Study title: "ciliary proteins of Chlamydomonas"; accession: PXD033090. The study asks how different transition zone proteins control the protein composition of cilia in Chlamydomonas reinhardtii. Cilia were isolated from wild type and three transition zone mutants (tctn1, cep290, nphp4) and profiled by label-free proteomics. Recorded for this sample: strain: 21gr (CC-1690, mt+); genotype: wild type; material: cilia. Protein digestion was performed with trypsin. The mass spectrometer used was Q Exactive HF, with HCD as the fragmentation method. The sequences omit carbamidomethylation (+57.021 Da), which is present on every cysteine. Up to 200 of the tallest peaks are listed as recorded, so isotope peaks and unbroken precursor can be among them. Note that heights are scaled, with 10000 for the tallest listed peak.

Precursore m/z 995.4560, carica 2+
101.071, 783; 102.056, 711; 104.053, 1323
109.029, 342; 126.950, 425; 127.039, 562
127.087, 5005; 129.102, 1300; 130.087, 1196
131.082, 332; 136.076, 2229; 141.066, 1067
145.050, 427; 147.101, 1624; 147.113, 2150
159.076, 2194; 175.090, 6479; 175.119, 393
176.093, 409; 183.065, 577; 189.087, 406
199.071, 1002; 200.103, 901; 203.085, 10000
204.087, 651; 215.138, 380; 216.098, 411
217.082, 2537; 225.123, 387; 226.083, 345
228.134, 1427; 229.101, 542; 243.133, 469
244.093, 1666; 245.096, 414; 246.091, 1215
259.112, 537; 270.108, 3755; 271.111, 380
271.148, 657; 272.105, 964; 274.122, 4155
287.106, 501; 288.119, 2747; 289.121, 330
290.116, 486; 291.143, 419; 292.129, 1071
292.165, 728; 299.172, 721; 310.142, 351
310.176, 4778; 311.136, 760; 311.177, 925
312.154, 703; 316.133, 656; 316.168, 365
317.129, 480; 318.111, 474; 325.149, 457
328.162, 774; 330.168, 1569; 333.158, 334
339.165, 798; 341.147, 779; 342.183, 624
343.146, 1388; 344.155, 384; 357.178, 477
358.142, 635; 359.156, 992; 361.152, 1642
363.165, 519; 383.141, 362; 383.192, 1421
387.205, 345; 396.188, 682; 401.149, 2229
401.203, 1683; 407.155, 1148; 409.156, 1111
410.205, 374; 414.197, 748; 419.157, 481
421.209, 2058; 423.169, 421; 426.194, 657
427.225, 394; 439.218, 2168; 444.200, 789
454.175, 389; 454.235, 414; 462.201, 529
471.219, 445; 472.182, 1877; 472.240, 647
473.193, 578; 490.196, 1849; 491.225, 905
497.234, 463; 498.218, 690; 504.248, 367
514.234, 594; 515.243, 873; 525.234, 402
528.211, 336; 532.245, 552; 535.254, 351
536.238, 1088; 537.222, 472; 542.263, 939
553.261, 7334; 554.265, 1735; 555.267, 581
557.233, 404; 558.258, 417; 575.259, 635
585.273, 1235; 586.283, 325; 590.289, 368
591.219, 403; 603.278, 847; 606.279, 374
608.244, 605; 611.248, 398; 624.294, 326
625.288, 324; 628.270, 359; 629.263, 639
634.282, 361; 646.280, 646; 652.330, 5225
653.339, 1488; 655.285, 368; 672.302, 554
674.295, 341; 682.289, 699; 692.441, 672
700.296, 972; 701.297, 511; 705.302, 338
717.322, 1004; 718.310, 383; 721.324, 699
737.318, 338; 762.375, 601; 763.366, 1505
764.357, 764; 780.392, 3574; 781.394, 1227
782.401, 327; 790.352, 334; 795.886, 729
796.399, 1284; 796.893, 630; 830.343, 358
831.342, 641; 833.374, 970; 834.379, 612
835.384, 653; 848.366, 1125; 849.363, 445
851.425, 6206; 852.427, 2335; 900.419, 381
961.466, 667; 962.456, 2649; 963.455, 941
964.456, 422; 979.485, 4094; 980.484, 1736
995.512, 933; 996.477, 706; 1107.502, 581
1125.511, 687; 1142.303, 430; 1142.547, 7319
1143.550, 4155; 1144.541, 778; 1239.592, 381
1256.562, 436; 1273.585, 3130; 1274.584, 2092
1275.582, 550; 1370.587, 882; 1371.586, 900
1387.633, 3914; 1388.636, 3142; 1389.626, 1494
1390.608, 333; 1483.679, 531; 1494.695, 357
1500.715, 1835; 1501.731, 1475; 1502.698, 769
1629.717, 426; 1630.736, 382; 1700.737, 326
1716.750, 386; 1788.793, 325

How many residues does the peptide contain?
Its length is 17 residues.

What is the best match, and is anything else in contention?
AMASELNMYQAQVNEYK
How sure: near certain, 99%
Alternative assignments: none close

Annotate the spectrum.
147.113: y1
310.176: y2
439.218: y3
553.261: y4
652.330: y5
780.392: y6
851.425: y7
979.485: y8
1142.547: y9
1273.585: y10
1387.633: y11
1500.715: y12
203.085: b2
274.122: b3
361.152: b4
490.196: b5
603.278: b6
717.322: b7
848.366: b8
129.102: y1-H2O
130.087: y1-NH3
292.165: y2-H2O
421.209: y3-H2O
535.254: y4-H2O
536.238: y4-NH3
762.375: y6-H2O
763.366: y6-NH3
961.466: y8-H2O
962.456: y8-NH3
1125.511: y9-NH3
1256.562: y10-NH3
1483.679: y12-NH3
343.146: b4-H2O
472.182: b5-H2O
585.273: b6-H2O
700.296: b7-NH3
831.342: b8-NH3
175.090: a2
333.158: a4
462.201: a5
131.082: int. AS-CO
141.066: int. AS-H2O
159.076: int. AS
189.087: int. SE-CO
199.071: int. SE-H2O
200.103: int. QA
215.138: int. EL-CO
216.098: int. NE-CO
217.082: int. SE
225.123: int. EL-H2O
226.083: int. NE-H2O
228.134: int. LN
243.133: int. EL
244.093: int. NE
246.091: int. NM
270.108: int. ASE-H2O
272.105: int. MAS-H2O
288.119: int. ASE
290.116: int. MAS
292.129: int. YQ
299.172: int. AQV
312.154: int. SEL-H2O
328.162: int. QAQ
330.168: int. SEL
339.165: int. ELN-H2O
357.178: int. ELN
363.165: int. YQA
401.203: int. ASEL
407.155: int. NEY
409.156: int. NMY
419.157: int. MASE
423.169: int. MYQ
471.219: int. QVNE
491.225: int. YQAQ
101.071: immonium Q
102.056: immonium E
104.053: immonium M
136.076: immonium Y
176.093: a2 iso1
204.087: b2 iso1
245.096: int. NE iso1
271.111: int. ASE-H2O iso1
289.121: int. ASE iso1
311.177: y2 iso1
554.265: y4 iso1
555.267: y4 iso2
653.339: y5 iso1
701.297: b7-NH3 iso1
781.394: y6 iso1
782.401: y6 iso2
849.363: b8 iso1
852.427: y7 iso1
963.455: y8-NH3 iso1
964.456: y8-NH3 iso2
980.484: y8 iso1
1143.550: y9 iso1
1274.584: y10 iso1
1275.582: y10 iso2
1388.636: y11 iso1
1501.731: y12 iso1

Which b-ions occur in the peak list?
b2, b3, b4, b5, b6, b7 and b8.